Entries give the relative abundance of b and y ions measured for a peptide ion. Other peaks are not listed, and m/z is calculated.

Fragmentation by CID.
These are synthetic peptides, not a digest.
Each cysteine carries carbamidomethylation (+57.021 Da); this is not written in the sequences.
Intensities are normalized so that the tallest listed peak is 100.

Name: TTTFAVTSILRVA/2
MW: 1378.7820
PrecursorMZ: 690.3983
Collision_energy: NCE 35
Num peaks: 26
203.103 1 b2
304.150 1 b3
345.224 8 y3
380.240 1 y7(2+)
451.219 2 b4
458.309 9 y4
465.293 1 y9(2+)
522.256 2 b5
571.393 5 y5
589.351 10 y11(2+)
596.340 65 b11(2+)
621.324 6 b6
639.874 6 y12(2+)
645.874 100 b12(2+)
658.425 13 y6
722.372 2 b7
759.472 7 y7
809.404 3 b8
858.541 6 y8
922.488 3 b9
929.578 3 y9
1035.572 4 b10
1076.646 1 y10
1177.694 2 y11
1191.673 15 b11
1278.742 1 y12

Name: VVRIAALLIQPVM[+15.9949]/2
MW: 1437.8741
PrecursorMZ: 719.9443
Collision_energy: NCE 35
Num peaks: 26
265.122 5 y2
355.245 2 b3
362.174 71 y3
362.247 71 b7(2+)
418.789 1 b8(2+)
468.329 1 b4
475.331 2 b9(2+)
490.233 39 y4
539.361 7 b10(2+)
539.366 7 b5
587.887 4 b11(2+)
603.317 14 y5
610.404 12 b6
620.876 1 y11(2+)
637.421 7 b12(2+)
723.488 4 b7
829.485 4 y7
836.572 25 b8
900.522 4 y8
949.656 67 b9
971.559 1 y9
1077.714 100 b10
1084.643 1 y10
1174.767 1 b11
1240.745 1 y11
1273.835 7 b12

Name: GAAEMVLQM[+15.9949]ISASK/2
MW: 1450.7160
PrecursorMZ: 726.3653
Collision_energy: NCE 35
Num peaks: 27
234.145 18 y2
305.182 46 y3
329.146 3 b4
392.214 64 y4
447.242 2 y8(2+)
460.186 13 b5
496.776 1 y9(2+)
505.298 31 y5
559.254 36 b6
562.296 1 y10(2+)
626.817 10 y11(2+)
652.333 35 y6
662.336 15 y12(2+)
672.339 56 b7
697.855 100 y13(2+)
780.392 67 y7
800.397 32 b8
893.476 72 y8
947.432 19 b9
992.544 35 y9
1060.517 89 b10
1123.585 22 y10
1147.549 67 b11
1218.586 31 b12
1252.628 4 y11
1305.618 33 b13
1323.665 1 y12

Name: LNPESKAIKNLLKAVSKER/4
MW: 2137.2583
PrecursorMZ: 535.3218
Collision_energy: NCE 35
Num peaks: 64
175.119 5 y1
216.632 1 y3(2+)
228.134 82 b2
230.470 1 y6(3+)
260.148 1 y4(2+)
273.168 1 y7(3+)
304.162 2 y2
309.682 2 y5(2+)
310.863 1 y8(3+)
325.187 1 b3
335.182 1 b6(2+)
345.201 10 y6(2+)
348.557 1 y9(3+)
370.701 1 b7(2+)
386.572 6 y10(3+)
403.571 1 b11(3+)
409.248 5 y7(2+)
427.243 1 b8(2+)
429.270 2 y11(3+)
432.257 5 y3
441.266 1 b12(3+)
454.230 1 b4
465.790 7 y8(2+)
466.965 4 y12(3+)
483.964 4 b13(3+)
490.644 10 y13(3+)
507.643 51 b14(3+)
519.289 18 y4
522.332 11 y9(2+)
541.262 2 b5
548.311 5 b10(2+)
569.677 1 b16(3+)
604.854 2 b11(2+)
605.367 23 y16(3+)
612.375 18 b17(3+)
618.357 11 y5
637.718 37 y17(3+)
643.401 12 y11(2+)
655.389 7 b18(3+)
661.396 5 b12(2+)
669.357 6 b6
675.732 100 y18(3+)
689.394 15 y6
699.943 5 y12(2+)
725.443 12 b13(2+)
735.462 15 y13(2+)
740.394 4 b7
760.962 2 b14(2+)
799.509 2 y14(2+)
810.496 4 b15(2+)
817.489 4 y7
843.025 26 y15(2+)
853.478 2 b8
907.547 1 y16(2+)
930.573 1 y8
981.573 1 b9
982.581 1 b18(2+)
1013.094 1 y18(2+)
1043.657 1 y9
1095.616 1 b10
1157.700 1 y10
1208.700 1 b11
1321.784 1 b12
1520.916 1 b14

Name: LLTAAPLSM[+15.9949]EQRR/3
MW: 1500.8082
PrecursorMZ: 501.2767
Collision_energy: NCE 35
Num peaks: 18
175.119 1 y1
227.175 9 b2
230.143 1 y3(2+)
328.223 1 b3
331.220 1 y2
368.182 1 y5(2+)
399.260 1 b4
459.279 1 y3
468.240 1 y7(2+)
470.297 1 b5
516.766 7 y8(2+)
552.285 6 y9(2+)
567.350 1 b6
587.803 8 y10(2+)
638.327 100 y11(2+)
664.356 1 b12(2+)
694.869 3 y12(2+)
822.389 1 y6

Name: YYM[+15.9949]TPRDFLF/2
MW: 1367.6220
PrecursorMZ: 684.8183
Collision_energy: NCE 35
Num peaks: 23
279.170 10 y2
327.134 13 b2
349.187 1 y5(2+)
426.239 2 y3
448.237 1 y7(2+)
472.203 3 b7(2+)
474.169 17 b3
521.755 13 y8(2+)
541.266 1 y4
545.737 19 b8(2+)
575.217 18 b4
602.279 100 b9(2+)
603.287 11 y9(2+)
672.270 2 b5
697.367 4 y5
794.420 69 y6
828.371 6 b6
895.467 61 y7
943.398 10 b7
1042.503 52 y8
1090.466 31 b8
1203.550 29 b9
1205.566 2 y9

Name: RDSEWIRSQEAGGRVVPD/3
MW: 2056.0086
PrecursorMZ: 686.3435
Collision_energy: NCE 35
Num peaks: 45
231.098 20 y2
272.135 11 b2
293.171 1 y5(2+)
330.166 3 y3
350.193 1 y7(2+)
359.167 4 b3
394.190 1 b6(2+)
429.234 2 y4
450.233 2 y9(2+)
472.241 26 b7(2+)
488.210 24 b4
514.262 2 y10(2+)
515.757 5 b8(2+)
557.778 5 y11(2+)
579.786 7 b9(2+)
585.336 3 y5
635.829 16 y12(2+)
642.357 39 y6
644.307 42 b10(2+)
674.289 11 b5
692.371 4 y13(2+)
699.378 16 y7
708.337 8 b12(2+)
736.847 8 b13(2+)
770.416 45 y8
785.410 100 y14(2+)
787.373 24 b6
814.898 3 b14(2+)
849.932 6 y15(2+)
864.432 6 b15(2+)
893.448 98 y16(2+)
899.458 15 y9
913.966 8 b16(2+)
950.961 32 y17(2+)
1027.517 5 y10
1030.506 1 b8
1114.549 18 y11
1158.565 1 b9
1270.650 1 y12
1287.608 1 b10
1358.645 1 b11
1383.734 1 y13
1415.666 1 b12
1472.688 1 b13
1628.789 1 b14

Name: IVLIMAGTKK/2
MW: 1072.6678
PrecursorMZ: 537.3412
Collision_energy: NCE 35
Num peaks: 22
213.160 29 b2
252.661 1 y5(2+)
275.208 1 y2
318.181 1 y6(2+)
326.244 22 b3
374.723 1 y7(2+)
376.255 2 y3
431.265 69 y8(2+)
433.277 11 y4
439.328 6 b4
464.288 1 b9(2+)
480.799 20 y9(2+)
504.314 19 y5
570.368 2 b5
635.354 63 y6
641.405 3 b6
698.427 1 b7
748.439 50 y7
799.475 2 b8
861.523 100 y8
927.570 3 b9
960.591 4 y9

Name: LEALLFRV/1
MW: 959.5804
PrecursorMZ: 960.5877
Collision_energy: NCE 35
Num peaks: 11
274.187 1 y2
314.171 4 b3
421.256 1 y3
427.255 5 b4
534.340 1 y4
540.339 3 b5
647.424 2 y5
687.408 3 b6
718.461 100 y6
843.509 26 b7
847.504 1 y7

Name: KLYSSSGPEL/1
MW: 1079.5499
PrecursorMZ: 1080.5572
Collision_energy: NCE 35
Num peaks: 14
358.197 12 y3
405.250 6 b3
415.219 8 y4
492.282 12 b4
502.251 10 y5
579.314 24 b5
589.283 7 y6
666.346 31 b6
676.315 12 y7
723.367 52 b7
820.420 5 b8
839.378 19 y8
949.463 100 b9
952.462 16 y9

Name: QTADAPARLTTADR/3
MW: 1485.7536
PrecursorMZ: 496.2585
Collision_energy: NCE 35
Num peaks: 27
175.119 18 y1
181.095 1 y3(2+)
230.114 7 b2
231.619 3 y4(2+)
282.143 3 y5(2+)
290.146 3 y2
301.151 3 b3
338.685 1 y6(2+)
361.183 14 y3
406.206 1 b8(2+)
416.178 16 b4
416.735 16 y7(2+)
452.254 19 y8(2+)
462.231 49 y4
487.215 36 b5
500.780 23 y9(2+)
513.272 2 b10(2+)
536.299 100 y10(2+)
563.278 23 y5
593.812 67 y11(2+)
599.315 2 b12(2+)
629.331 76 y12(2+)
655.305 1 b7
656.828 12 b13(2+)
676.362 11 y6
679.855 10 y13(2+)
811.406 1 b8

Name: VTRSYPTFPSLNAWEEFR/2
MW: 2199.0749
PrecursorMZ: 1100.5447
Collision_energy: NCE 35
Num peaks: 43
322.187 13 y2
357.224 6 b3
444.257 7 b4
451.230 12 y3
525.274 1 b9(2+)
576.278 1 y9(2+)
580.273 10 y4
607.320 16 b5
625.332 3 b11(2+)
682.354 2 b12(2+)
698.338 4 y11(2+)
704.373 4 b6
717.872 2 b13(2+)
748.862 2 y12(2+)
766.352 9 y5
797.388 6 y13(2+)
805.420 9 b7
810.912 2 b14(2+)
837.389 14 y6
875.433 4 b15(2+)
878.920 3 y14(2+)
922.436 2 y15(2+)
939.955 3 b16(2+)
951.432 15 y7
952.489 45 b8
1000.487 14 y16(2+)
1013.489 3 b17(2+)
1049.542 6 b9
1064.516 17 y8
1136.573 5 b10
1151.548 7 y9
1248.601 100 y10
1249.658 61 b11
1363.700 15 b12
1395.669 19 y11
1434.738 13 b13
1496.717 9 y12
1593.770 78 y13
1620.817 11 b14
1749.859 33 b15
1756.833 15 y14
1843.865 25 y15
1878.902 51 b16